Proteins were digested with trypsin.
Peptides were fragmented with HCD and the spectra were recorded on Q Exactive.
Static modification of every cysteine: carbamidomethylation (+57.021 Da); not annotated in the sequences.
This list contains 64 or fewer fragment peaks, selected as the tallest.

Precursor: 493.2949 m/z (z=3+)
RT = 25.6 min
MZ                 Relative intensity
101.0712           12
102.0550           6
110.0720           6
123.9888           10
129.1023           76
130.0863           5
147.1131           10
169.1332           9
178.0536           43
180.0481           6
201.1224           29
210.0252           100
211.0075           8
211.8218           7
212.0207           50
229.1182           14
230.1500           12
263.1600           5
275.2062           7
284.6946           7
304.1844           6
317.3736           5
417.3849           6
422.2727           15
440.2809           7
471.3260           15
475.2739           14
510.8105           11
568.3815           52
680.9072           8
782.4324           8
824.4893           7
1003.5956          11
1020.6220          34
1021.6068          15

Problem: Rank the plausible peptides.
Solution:
#1 VETKPVQQPPVKK - 99%

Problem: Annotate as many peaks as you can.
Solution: 129.1023 [y(1)-H2O+]; 568.3815 [y(5)+]; 1020.6220 [y(9)+]; 201.1224 [a(2)+]; 471.3260 [y(4)+]; 422.2727 [int. PPVK]; 229.1182 [b(2)+]; 101.0712 [imm. Q]; 510.8105 [y(9)++]; 1003.5956 [y(9)-NH3+]; 147.1131 [y(1)+]; 680.9072 [y(12)-H2O++]; 782.4324 [b(7)+]; 824.4893 [y(7)+]; 284.6946 [y(5)++]; 275.2062 [y(2)+]; 102.0550 [imm. E]; 130.0863 [y(1)-NH3+]

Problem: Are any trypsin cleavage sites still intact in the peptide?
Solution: 1 missed: after K12.

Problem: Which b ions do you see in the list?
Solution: b2 and b7.